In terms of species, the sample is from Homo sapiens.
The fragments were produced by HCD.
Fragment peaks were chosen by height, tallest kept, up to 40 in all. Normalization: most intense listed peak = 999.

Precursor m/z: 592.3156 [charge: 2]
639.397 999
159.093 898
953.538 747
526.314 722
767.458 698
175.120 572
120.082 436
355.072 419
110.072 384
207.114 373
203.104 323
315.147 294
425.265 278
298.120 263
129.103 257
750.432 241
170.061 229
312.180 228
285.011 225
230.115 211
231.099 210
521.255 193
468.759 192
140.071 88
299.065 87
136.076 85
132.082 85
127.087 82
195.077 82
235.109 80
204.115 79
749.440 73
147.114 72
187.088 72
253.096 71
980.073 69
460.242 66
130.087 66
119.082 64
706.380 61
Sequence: TQ(deam)WQLTLHR
How sure: near certain, 98%
Modified residues: deamidation on Q2
Chemical formula: C53H82N16O15
Theoretical neutral mass: 1182.6146 Da
Matched intensity: 64%
Backbone bonds with an ion: 7 of 8
Organism: Homo sapiens
Observed mass: 1182.617 Da
Fragment matches: {"y5": 639.40, "immonium W": 159.09, "y7": 953.54, "y4": 526.31, "y6": 767.46, "y1": 175.12, "immonium H": 110.07, "a2": 203.10, "internal-WQ": 315.15, "y3": 425.27, "y6-NH3": 750.43, "y2": 312.18, "b2": 231.10, "y7-NH3²⁺": 468.76, "y6-H2O": 749.44}